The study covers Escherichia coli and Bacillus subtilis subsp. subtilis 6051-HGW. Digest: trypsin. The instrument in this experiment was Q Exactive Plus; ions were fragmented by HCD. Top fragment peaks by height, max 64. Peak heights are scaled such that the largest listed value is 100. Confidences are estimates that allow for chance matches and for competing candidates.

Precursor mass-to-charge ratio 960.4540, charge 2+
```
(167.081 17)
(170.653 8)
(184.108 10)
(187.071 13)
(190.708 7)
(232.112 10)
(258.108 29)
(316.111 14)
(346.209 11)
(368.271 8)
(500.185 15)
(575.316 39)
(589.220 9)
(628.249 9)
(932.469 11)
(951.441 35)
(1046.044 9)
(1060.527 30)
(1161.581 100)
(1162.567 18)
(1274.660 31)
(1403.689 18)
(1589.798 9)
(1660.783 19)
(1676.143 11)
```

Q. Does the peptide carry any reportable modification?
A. No modifications to list.

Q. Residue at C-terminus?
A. Lysine, i.e. K.

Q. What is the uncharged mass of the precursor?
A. Using (m/z − 1.00728) × 2, the mass is 1918.893 Da.

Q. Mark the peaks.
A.
187.071,internal GE
232.112,a2
258.108,internal QE
346.209,y3
500.185,b5-NH3
575.316,y5
932.469,y8
951.441,precursor-H2O^2
1060.527,y9
1161.581,y10
1274.660,y11

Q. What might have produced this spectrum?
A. QMAGEEITQEEVTQAQK (99%)

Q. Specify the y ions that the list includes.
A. y3, y5, y8, y9, y10 and y11.

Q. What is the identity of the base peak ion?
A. At m/z 1161.581: y10, corresponding to the last 10 residues (TQEEVTQAQK), charge 1+.

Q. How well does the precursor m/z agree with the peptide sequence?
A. From the calculated m/z, 960.4544, an error of -0.4 ppm follows.